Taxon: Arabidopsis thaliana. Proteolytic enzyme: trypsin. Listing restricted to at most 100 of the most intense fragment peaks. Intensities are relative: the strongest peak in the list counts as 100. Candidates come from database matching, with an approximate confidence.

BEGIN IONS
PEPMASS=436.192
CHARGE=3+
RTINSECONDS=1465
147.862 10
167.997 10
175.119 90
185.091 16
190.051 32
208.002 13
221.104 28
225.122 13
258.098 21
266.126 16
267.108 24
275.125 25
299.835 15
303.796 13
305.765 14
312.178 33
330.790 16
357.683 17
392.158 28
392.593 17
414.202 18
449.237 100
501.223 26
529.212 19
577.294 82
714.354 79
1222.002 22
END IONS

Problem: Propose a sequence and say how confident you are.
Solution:
  [+42.0106]-M[+15.9949]EHHHQHHR, probability 99%

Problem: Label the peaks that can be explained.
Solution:
175.119	y1
190.051	b1
225.122	y3^2
266.126	internal HQ
267.108	internal EH
275.125	internal HH
312.178	y2
357.683	y5^2
392.158	b3-CH4SO
449.237	y3
529.212	b4-CH4SO
577.294	y4
714.354	y5

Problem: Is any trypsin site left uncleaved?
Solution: No missed cleavages.

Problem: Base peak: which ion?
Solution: The ion y3 gives the peak at m/z 449.237; it corresponds to the last 3 residues (HHR), charge 1+.

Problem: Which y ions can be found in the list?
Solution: y1, y2, y3, y4 and y5.